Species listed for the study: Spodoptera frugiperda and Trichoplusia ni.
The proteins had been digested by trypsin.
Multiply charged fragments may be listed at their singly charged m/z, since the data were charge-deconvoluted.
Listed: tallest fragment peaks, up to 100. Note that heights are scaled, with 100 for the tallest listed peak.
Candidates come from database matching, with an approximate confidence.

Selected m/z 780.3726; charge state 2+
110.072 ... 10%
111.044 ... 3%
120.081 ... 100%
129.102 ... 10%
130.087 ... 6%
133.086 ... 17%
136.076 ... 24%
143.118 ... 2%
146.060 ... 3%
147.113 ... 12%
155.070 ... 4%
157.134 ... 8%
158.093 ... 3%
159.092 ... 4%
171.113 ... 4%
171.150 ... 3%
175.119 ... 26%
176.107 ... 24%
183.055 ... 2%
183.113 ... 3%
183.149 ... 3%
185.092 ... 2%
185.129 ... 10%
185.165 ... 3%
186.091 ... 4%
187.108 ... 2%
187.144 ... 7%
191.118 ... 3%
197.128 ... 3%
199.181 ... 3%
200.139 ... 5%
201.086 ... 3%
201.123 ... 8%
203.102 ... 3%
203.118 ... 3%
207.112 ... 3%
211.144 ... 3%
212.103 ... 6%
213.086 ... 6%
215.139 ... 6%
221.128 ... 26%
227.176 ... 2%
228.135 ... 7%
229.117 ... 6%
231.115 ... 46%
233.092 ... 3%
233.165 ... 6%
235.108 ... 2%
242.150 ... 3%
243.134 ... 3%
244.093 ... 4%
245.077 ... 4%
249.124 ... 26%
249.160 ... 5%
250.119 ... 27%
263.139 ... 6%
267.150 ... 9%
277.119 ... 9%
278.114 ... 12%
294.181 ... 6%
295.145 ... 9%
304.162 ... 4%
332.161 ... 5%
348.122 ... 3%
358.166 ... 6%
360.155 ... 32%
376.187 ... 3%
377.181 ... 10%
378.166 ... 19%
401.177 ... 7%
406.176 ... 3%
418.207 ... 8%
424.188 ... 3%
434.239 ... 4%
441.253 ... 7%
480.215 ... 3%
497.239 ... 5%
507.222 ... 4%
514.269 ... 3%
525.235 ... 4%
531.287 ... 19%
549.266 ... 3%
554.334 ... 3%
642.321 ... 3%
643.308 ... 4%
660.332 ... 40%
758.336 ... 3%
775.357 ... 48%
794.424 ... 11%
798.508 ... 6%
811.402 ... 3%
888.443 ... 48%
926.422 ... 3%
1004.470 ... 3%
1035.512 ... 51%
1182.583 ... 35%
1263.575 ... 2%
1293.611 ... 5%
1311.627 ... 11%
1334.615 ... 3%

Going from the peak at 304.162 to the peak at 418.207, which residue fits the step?
The gap equals 114.045 and corresponds to asparagine (N), which has a residue mass of 114.043.

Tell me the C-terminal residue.
R, that is, arginine.

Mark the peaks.
120.081 [imm. F], 1035.512 [y8], 775.357 [y6], 888.443 [y7], 231.115 [b2-H2O], 660.332 [y5], 1182.583 [y9], 360.155 [b3-H2O], 221.128 [a2], 175.119 [y1], 249.124 [b2], 531.287 [y4], 378.166 [b3], 1311.627 [y10], 295.145 [internal FF], 267.150 [internal FF-CO], 277.119 [internal EF], 201.123 [internal ID-CO], 418.207 [y3], 401.177 [y3-NH3], 228.135 [internal LN], 229.117 [internal ID], 215.139 [internal EL-CO], 497.239 [a4], 1293.611 [y10-H2O], 200.139 [internal LN-CO], 525.235 [b4], 507.222 [b4-H2O], 304.162 [y2], 244.093 [internal NE], 643.308 [y5-NH3], 245.077 [internal DE], 376.187 [internal FID], 642.321 [y5-H2O], 158.093 [y1-NH3], 406.176 [internal EFF-H2O], 758.336 [y6-NH3], 424.188 [internal EFF], 243.134 [internal EL]

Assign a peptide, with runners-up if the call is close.
#1 FTEFFIDELNER (99%)